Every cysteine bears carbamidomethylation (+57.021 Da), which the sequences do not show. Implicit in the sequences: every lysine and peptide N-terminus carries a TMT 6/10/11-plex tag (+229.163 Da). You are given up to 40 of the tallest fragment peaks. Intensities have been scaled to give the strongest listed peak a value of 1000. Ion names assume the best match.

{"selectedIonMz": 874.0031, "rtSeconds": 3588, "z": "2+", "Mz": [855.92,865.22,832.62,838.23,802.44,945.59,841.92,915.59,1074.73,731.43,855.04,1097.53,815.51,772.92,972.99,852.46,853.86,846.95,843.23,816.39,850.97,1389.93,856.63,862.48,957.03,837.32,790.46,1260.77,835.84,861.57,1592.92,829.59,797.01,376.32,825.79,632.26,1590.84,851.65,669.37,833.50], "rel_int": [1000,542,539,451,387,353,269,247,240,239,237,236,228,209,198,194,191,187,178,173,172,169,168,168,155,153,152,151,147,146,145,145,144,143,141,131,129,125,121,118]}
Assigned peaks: 376.32: y1 | 632.26: y3 | 731.43: y4 | 832.62: y5 | 945.59: y6 | 1074.73: y7 | 1260.77: y9 | 1389.93: y10 | 802.44: b5 | 915.59: b6 | 815.51: y5-NH3 | 865.22: prec-H2O 2+ | 833.50: y5 iso1
Rank 1: QESVELTVQQK (confident)
Modifications: only the fixed ones
Cleavages seen: 8 of 10
Residues whose order the peaks leave open: S3-V4

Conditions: In terms of species, the sample is from Homo sapiens. Experimental condition: fraction: 17. The protein sample was treated with trypsin for digestion. Note that the data were acquired on Orbitrap Fusion Lumos with CID fragmentation. Fragment m/z values are accurate only to about 0.5.